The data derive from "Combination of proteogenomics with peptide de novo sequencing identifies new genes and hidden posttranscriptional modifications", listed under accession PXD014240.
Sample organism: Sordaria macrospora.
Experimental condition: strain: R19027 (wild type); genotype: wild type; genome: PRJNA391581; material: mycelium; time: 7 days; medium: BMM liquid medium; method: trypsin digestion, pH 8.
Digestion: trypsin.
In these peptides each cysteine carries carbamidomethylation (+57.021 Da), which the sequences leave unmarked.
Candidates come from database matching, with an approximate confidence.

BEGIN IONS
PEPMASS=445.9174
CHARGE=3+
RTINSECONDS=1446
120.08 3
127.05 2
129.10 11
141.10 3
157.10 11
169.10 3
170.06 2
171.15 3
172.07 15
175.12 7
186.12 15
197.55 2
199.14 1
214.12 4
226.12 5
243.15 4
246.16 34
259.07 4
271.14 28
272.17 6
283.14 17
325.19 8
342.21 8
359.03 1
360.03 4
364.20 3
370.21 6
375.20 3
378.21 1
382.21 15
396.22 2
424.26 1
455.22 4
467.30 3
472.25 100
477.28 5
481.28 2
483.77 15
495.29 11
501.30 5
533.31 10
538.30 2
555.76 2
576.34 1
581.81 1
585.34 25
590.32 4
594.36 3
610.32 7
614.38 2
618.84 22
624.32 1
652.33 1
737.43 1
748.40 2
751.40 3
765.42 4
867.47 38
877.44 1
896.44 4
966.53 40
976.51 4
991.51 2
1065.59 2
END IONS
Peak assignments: 175.12 (y1), 246.16 (y2), 375.20 (y3), 472.25 (y4), 585.34 (y5), 867.47 (y8), 966.53 (y9), 483.77 (y9²⁺), 1065.59 (y10), 533.31 (y10²⁺), 590.32 (y11²⁺), 618.84 (y12²⁺), 157.10 (b2), 271.14 (b3), 370.21 (b4), 751.40 (b8), 481.28 (b10²⁺), 455.22 (y4-NH3), 581.81 (y11-NH3²⁺), 610.32 (y12-NH3²⁺), 129.10 (a2), 243.15 (a3), 342.21 (a4), 171.15 (int(VV-CO)), 172.07 (int(GN)), 186.12 (int(GK)), 199.14 (int(VV)), 214.12 (int(NV)), 283.14 (int(D[Dehydrated]GK)), 382.21 (int(VD[Dehydrated]GK)), 396.22 (int(D[Dehydrated]GKI))
Plausible peptides: {"VGNVVD[Dehydrated]GKIPEAR": "strong"}
Modified residues: dehydration on D6 | Formula: C58H98N18O18 | Intensity explained: 82% | Bond coverage: 10 of 12 | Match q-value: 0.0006 | Organism: Sordaria macrospora | Precursor neutral mass: 1334.730 Da